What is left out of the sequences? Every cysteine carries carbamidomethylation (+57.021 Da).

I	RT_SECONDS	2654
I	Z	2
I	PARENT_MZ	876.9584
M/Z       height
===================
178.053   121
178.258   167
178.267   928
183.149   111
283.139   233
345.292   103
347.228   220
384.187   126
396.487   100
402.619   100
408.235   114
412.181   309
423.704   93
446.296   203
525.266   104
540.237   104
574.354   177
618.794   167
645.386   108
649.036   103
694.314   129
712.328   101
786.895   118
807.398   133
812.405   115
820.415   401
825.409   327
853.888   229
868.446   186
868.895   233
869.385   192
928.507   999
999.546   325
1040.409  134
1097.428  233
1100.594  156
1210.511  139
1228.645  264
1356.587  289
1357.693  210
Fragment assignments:
347.228  y3+ +SLK
446.296  y4+ +V
574.354  y6+ +GA
645.386  y7+ +A
928.507  y10+ +PGE
999.546  y11+ +A
1100.594  y12+ +T
1228.645  y14+ +GA
1357.693  y15+ +E
820.415  y18++ +PGQ
525.266  b5+
825.409  b9+
807.398  b9-H2O+
183.149  a2+
868.446  precursor-NH3++
283.139  internal PGQ
412.181  internal PGQE
540.237  internal PGQEGA
Peptide: LPGQEGATAPGEAGAVSLK [99%]
Calculated monoisotopic mass: 1751.9054 Da; Matched intensity: 53%; Bonds covered: 10 of 18; Protein match: G protein regulated inducer of neurite outgrowth 1 (GPRIN1, A0A096NAL5); Protein positions: 641-659; Precursor neutral mass: 1751.902 Da; Order not fixed by the main ion series: P2-Q4, G6-A7, P10-E12, G14-A15, S17-K19

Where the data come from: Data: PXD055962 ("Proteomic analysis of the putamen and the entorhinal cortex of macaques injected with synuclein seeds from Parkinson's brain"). Baboons were injected in the striatum with small or large alpha-synuclein proteopathic seeds purified from Parkinson's disease brains to study prion-like spreading in primates. Proteomics of the putamen (local) and entorhinal cortex (distant) was performed to assess temporal and spatial responses to seed injection. Conditions of this sample: organism: Papio (baboon). The protease here was trypsin. Instrument: Orbitrap Fusion Lumos (fragmentation by HCD).